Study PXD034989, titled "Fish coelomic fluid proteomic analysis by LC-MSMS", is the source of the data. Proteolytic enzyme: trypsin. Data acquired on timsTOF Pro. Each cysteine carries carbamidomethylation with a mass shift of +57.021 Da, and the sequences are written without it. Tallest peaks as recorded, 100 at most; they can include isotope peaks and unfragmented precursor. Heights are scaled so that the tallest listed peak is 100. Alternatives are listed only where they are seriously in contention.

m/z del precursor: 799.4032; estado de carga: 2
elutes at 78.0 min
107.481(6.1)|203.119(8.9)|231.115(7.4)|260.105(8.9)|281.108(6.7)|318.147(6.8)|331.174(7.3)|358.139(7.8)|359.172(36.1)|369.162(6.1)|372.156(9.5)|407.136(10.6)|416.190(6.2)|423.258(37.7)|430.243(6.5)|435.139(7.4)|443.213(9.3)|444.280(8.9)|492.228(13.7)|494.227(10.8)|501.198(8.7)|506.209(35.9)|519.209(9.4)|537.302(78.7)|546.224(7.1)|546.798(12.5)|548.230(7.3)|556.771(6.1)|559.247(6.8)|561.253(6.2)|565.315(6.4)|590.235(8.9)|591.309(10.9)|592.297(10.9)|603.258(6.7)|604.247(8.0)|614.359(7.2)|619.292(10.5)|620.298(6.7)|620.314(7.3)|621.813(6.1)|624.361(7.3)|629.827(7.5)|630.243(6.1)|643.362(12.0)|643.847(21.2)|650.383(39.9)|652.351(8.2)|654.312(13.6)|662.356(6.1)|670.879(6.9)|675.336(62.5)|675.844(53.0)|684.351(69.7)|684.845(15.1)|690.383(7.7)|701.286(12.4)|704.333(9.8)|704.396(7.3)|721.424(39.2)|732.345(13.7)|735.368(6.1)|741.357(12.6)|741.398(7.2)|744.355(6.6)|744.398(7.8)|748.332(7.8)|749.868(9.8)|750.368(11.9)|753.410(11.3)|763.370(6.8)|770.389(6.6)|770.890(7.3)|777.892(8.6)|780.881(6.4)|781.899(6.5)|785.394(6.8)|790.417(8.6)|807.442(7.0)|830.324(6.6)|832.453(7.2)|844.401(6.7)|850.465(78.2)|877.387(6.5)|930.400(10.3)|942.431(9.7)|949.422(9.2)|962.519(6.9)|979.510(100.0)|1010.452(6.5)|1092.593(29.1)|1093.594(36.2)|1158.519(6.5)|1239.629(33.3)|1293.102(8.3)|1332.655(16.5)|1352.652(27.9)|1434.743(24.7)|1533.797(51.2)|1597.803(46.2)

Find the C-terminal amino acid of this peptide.
It is lysine (K).

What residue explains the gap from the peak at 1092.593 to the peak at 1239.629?
The match is methionine (M) with oxidation: gap 147.036, residue mass 147.035.

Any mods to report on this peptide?
Yes, the peptide carries oxidation on M4.

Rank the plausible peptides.
  VMQM(ox)LEEAINYLK | 99%

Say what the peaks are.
{"203.119": "a2", "231.115": "b2", "260.105": "int MQ", "331.174": "a3", "359.172": "b3", "423.258": "y3", "443.213": "int LEEA", "506.209": "b4", "519.209": "int M(ox)LEE", "537.302": "y4", "546.798": "y9^2+", "619.292": "b5", "620.298": "b5 iso1", "620.314": "y10^2+", "650.383": "y5", "652.351": "y11-CH4SO^2+", "675.336": "y11-H2O^2+", "675.844": "y11-H2O^2+ iso1", "684.351": "y11^2+", "704.396": "y6-NH3", "721.424": "y6", "741.357": "y12-NH3^2+", "748.332": "b6", "749.868": "y12^2+", "750.368": "y12^2+ iso1", "832.453": "y7-H2O", "850.465": "y7", "877.387": "b7", "930.400": "b8-H2O", "979.510": "y8", "1092.593": "y9", "1093.594": "y9 iso1", "1158.519": "b10-NH3", "1239.629": "y10"}

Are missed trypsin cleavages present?
None.

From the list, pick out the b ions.
b2, b3, b4, b5, b6 and b7.